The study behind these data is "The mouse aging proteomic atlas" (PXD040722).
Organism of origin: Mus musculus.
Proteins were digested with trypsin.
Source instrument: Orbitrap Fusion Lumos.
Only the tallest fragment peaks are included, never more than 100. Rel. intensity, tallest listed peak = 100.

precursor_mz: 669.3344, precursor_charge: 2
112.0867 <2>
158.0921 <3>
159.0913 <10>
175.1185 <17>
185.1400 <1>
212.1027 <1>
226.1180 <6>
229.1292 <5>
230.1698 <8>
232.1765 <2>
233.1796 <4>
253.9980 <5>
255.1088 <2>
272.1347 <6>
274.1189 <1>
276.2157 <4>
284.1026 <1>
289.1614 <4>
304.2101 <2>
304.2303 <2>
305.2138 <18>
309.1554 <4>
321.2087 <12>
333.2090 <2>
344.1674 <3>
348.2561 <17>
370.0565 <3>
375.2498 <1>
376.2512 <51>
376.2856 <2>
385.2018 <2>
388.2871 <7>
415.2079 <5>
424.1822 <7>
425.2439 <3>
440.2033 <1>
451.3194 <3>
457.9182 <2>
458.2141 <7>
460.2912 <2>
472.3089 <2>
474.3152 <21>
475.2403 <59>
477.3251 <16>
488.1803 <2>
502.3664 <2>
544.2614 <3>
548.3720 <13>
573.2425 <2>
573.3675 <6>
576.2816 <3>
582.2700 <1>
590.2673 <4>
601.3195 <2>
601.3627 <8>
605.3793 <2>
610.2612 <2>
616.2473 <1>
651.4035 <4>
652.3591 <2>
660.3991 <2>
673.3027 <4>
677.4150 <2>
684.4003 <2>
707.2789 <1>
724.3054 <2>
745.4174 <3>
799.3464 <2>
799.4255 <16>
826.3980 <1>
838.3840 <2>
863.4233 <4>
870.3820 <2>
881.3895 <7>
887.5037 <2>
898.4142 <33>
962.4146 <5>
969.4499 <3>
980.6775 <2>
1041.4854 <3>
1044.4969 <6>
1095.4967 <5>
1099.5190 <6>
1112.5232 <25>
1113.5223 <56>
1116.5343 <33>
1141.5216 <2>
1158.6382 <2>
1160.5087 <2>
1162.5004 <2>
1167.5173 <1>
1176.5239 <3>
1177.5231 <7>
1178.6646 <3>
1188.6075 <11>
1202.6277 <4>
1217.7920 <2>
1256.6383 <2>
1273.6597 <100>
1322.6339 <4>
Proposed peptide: [+304.2071]-APQM[+15.9949]DWNR
Probability: 99%
Also possible: none in contention
Theoretical neutral mass: 1336.6519 Da | Mass error: +1.8 ppm | Share of listed intensity explained: 37% | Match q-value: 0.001 | Protein: Na(+)/H(+) exchange regulatory cofactor NHE-RF2 (Nherf2, Q9JHL1) | Taxon: Mus musculus | Precursor neutral mass: 1336.654 Da | Order taken from the database: P2-Q3
Peak assignments:
112.0867  imm. R-NH3
158.0921  y1-NH3+
159.0913  imm. W
175.1185  y1+
272.1347  y2-NH3+
289.1614  y2+
305.2138  tag ion
348.2561  a1+
376.2512  b1+
424.1822  y6-H2O++
458.2141  y3-NH3+
475.2403  y3+
488.1803  internal-PQM[+15.9949]D
573.2425  y4-NH3+
573.3675  a3+
590.2673  y4+
601.3627  b3+
673.3027  y5-CH4SO+
684.4003  b4-CH4SO+
799.4255  b5-CH4SO+
863.4233  b5+
898.4142  y7-CH4SO+
962.4146  y7+